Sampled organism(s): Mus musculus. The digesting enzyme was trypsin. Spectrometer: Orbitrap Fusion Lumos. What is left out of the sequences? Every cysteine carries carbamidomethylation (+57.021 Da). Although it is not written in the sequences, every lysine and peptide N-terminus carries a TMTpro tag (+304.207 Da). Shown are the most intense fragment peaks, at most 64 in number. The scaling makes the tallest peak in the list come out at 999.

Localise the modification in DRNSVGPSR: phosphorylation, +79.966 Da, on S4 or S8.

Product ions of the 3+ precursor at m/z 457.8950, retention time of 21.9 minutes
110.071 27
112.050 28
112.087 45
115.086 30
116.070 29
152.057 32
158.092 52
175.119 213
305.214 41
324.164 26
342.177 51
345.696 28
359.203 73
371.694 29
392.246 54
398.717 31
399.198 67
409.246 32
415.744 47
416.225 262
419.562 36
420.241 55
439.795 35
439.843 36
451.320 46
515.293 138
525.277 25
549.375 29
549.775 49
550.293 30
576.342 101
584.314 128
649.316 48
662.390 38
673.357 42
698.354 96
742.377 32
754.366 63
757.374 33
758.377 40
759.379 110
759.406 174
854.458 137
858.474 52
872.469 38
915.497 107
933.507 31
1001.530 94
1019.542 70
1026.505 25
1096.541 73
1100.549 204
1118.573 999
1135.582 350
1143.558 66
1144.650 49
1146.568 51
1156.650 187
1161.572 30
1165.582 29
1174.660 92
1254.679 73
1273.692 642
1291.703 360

Site = S4; peptide = DRNS(ph)VGPSR. There is a fit between y3 at 359.203, y4 at 416.225 and y5 at 515.293 and S4, and none between y3 at 359.203, y4 at 416.225 and y5 at 515.293 and S8.

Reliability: 99%
Matched peaks: {"112.087": "Imm-R-NH3", "158.092": "y1-NH3", "175.119": "y1", "305.214": "intact tag", "342.177": "y3-NH3", "345.696": "b3(2+)", "359.203": "y3", "392.246": "a1", "399.198": "y4-NH3", "416.225": "y4", "420.241": "b1", "515.293": "y5", "550.293": "b8-H3PO4(2+)", "576.342": "b2", "584.314": "y6-H3PO4", "662.390": "a3", "673.357": "b3-NH3", "698.354": "y7-H3PO4", "759.406": "b4-H3PO4", "854.458": "y8-H3PO4", "858.474": "b5-H3PO4", "915.497": "b6-H3PO4"}